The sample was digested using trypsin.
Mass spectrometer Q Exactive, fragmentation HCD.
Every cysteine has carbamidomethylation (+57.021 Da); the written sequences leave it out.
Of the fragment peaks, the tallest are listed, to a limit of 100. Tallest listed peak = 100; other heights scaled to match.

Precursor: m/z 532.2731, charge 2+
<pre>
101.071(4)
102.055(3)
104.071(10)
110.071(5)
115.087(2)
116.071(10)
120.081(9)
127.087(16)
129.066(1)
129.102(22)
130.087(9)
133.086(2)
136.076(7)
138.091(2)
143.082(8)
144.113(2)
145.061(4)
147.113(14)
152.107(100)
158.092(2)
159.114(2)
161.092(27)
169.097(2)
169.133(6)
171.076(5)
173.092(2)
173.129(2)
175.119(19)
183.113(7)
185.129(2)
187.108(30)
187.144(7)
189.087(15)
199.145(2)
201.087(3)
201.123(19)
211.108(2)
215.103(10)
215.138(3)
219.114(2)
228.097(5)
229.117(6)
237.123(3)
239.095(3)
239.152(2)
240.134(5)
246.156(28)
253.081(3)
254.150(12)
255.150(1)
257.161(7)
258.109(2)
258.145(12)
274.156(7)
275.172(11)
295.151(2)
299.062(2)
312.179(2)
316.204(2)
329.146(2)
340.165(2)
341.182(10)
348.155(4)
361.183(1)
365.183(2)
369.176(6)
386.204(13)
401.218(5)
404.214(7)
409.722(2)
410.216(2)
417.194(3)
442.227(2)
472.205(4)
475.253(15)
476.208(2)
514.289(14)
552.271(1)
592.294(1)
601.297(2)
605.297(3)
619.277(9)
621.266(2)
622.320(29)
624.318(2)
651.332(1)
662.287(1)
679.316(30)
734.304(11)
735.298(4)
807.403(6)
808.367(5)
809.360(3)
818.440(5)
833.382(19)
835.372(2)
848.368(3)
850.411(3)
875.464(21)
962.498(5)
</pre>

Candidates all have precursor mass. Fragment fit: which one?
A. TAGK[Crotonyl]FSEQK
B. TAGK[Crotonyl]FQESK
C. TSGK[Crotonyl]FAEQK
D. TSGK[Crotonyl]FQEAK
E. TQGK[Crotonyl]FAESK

C, which is TSGK[Crotonyl]FAEQK. b and y ions matched: 5 for A, 3 for B, 12 for C, 10 for D and 2 for E.

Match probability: 99%
Identified fragments:
- 101.071: Q immonium
- 102.055: E immonium
- 120.081: F immonium
- 129.102: y1-18
- 130.087: y1-17
- 147.113: y1
- 161.092: a2
- 171.076: b2-18
- 189.087: b2
- 228.097: b3-18
- 257.161: y2-18
- 258.145: y2-17
- 275.172: y2
- 295.151: b5^2
- 329.146: int AEQ
- 341.182: int SGK[Crotonyl]
- 348.155: int FAE
- 386.204: y3-18
- 401.218: int GK[Crotonyl]F
- 404.214: y3
- 409.722: y6^2
- 442.227: b4
- 475.253: y4
- 605.297: y5-17
- 622.320: y5
- 818.440: y6
- 875.464: y7
- 962.498: y8